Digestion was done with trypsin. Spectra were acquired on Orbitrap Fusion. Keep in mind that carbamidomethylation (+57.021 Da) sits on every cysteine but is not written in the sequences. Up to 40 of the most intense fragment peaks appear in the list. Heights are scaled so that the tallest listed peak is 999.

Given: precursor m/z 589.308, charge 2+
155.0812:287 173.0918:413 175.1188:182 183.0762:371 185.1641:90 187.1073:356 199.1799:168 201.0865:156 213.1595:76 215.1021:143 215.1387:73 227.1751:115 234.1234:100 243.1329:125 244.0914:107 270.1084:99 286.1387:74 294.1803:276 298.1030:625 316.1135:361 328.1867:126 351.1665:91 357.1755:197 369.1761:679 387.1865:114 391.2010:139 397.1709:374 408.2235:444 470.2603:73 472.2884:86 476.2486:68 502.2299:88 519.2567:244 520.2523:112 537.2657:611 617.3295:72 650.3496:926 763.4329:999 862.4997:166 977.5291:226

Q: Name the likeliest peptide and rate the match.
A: EADVLIENFK (prob. 0.99)

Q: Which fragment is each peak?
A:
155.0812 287 ?
173.0918 413 a2
175.1188 182 ?
183.0762 371 b2-18
185.1641 90 internal VL-28
187.1073 356 internal DV-28
199.1799 168 internal LI-28
201.0865 156 b2
213.1595 76 internal VL
215.1021 143 internal DV
215.1387 73 internal IE-28
227.1751 115 internal LI
234.1234 100 ?
243.1329 125 internal IE
244.0914 107 internal EN
270.1084 99 ?
286.1387 74 internal ADV
294.1803 276 y2
298.1030 625 b3-18
316.1135 361 b3
328.1867 126 internal DVL
351.1665 91 ?
357.1755 197 internal IEN
369.1761 679 ?
387.1865 114 ?
391.2010 139 y3-17
397.1709 374 b4-18
408.2235 444 y3
470.2603 73 internal LIEN
472.2884 86 ?
476.2486 68 ?
502.2299 88 ?
519.2567 244 y4-18
520.2523 112 ?
537.2657 611 y4
617.3295 72 ?
650.3496 926 y5
763.4329 999 y6
862.4997 166 y7
977.5291 226 y8

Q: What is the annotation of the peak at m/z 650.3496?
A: The peak at m/z 650.3496 is y5: the last 5 residues (IENFK), charge 1+.

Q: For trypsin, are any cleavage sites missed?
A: None were missed.